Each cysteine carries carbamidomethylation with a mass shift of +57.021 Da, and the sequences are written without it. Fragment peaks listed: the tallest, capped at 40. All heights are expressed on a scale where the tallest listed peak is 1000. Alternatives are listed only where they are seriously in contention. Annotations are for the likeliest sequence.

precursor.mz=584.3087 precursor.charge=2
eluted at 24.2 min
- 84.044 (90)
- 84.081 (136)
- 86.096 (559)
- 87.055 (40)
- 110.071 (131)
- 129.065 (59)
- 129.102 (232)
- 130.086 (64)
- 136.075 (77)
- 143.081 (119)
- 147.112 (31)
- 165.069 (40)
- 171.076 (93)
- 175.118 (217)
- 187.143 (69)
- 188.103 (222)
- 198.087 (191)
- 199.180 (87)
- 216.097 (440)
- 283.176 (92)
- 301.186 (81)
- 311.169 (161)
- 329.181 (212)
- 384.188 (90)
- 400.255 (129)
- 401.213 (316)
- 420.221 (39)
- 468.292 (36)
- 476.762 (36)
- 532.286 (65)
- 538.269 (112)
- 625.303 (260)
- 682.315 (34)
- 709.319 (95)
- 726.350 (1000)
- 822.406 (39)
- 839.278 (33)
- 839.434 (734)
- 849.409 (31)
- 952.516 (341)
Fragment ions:
y1: 175.12
y3: 401.21
y4: 538.27
y5: 625.30
y6: 726.35
y7: 839.43
y7²⁺: 420.22
y8: 952.52
y8²⁺: 476.76
b2: 216.10
b3: 329.18
y3-NH3: 384.19
y6-NH3: 709.32
y7-NH3: 822.41
b2-H2O: 198.09
b3-H2O: 311.17
a1: 87.06
a2: 188.10
a3: 301.19
imm E-H2O: 84.04
imm L/I: 86.10
imm H: 110.07
Proposed peptide: NTLITSHPER, confident
Mods: none
Molecular formula: C49H82N16O17
Monoisotopic mass: 1166.6044 Da
Precursor mass error: -1.3 ppm
Explained intensity: 79%
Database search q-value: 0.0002
From protein: CASK (MEDL_45082, A0A8S3TFD3)
Observed mass: 1166.603 Da

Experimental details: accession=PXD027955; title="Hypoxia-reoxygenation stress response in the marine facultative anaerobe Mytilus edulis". The material is from Mytilus edulis. The protein sample was treated with trypsin for digestion. Spectra from Q Exactive.